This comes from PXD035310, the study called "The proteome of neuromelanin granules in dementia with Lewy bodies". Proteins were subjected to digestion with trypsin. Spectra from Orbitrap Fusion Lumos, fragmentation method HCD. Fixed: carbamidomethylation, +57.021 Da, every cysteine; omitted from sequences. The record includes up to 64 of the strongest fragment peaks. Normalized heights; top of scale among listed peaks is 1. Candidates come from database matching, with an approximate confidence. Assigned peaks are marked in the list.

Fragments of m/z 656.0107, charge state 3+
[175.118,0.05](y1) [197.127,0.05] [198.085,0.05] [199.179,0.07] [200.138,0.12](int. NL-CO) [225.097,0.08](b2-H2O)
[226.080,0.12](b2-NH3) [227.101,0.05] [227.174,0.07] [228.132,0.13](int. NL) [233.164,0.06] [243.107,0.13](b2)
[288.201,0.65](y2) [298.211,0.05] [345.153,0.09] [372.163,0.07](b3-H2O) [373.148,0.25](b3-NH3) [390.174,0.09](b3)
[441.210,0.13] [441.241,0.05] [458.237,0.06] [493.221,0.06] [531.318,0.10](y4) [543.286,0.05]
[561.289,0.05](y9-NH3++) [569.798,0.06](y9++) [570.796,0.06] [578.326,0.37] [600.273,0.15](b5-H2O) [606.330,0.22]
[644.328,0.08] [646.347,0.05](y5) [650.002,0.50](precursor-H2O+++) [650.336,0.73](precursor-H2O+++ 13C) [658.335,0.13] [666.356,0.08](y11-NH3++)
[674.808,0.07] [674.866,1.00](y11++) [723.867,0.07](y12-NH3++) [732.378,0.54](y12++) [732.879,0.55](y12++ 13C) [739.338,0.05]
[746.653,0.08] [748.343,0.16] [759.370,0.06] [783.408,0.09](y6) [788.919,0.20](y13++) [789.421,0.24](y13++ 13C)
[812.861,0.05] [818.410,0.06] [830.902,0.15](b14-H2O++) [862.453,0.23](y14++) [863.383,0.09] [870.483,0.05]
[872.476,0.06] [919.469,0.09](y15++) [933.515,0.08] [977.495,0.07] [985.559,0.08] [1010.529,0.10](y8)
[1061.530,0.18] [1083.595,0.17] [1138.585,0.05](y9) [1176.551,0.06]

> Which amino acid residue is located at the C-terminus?
Arginine [R].

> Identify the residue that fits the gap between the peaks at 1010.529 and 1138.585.
The interval measures 128.056 and matches glutamine (Q), residue mass 128.059.

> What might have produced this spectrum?
QNFIDPLQNLHDKDLR - confident

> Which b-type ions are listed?
b2 and b3.

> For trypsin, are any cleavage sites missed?
1 found, after K13.

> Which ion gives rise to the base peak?
Peak m/z 674.866 -> y11++: the last 11 residues (PLQNLHDKDLR), charge 2+.